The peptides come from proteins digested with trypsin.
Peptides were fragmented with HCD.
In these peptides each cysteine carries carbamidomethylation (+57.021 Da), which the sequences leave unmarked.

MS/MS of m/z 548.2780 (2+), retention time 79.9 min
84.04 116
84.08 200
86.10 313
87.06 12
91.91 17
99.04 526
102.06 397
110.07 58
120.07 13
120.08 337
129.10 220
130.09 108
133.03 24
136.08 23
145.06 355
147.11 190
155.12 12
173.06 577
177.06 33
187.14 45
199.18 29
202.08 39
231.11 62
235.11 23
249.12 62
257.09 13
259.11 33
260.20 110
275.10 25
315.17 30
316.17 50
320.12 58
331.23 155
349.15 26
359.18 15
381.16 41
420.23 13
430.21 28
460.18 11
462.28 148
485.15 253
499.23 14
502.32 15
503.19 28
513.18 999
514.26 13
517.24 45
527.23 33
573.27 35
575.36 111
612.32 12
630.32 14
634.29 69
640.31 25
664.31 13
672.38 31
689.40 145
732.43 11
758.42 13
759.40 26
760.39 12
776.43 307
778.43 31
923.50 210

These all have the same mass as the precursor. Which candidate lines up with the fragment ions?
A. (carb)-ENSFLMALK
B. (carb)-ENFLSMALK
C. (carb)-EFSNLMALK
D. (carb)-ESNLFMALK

Choose C, (carb)-EFSNLMALK.

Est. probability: 0.99
Explained peaks: Imm-E-H2O at 84.04, Imm-K-NH3 at 84.08, Imm-L/I at 86.10, Imm-N at 87.06, Imm-E at 102.06, Imm-F at 120.08, y_1-H2O at 129.10, y_1-NH3 at 130.09, a_1 at 145.06, y_1 at 147.11, b_1 at 173.06, internal SN at 202.08, internal FS at 235.11, y_2 at 260.20, internal SNL at 315.17, internal LMA at 316.17, b_2 at 320.12, y_3 at 331.23, internal FSN at 349.15, internal NLM at 359.18, internal NLMA at 430.21, y_4 at 462.28, b_4-H2O at 503.19, y_5 at 575.36, b_5 at 634.29, y_6-NH3 at 672.38, y_6 at 689.40, y_7-H2O at 758.42, y_7-NH3 at 759.40, y_7 at 776.43, y_8 at 923.50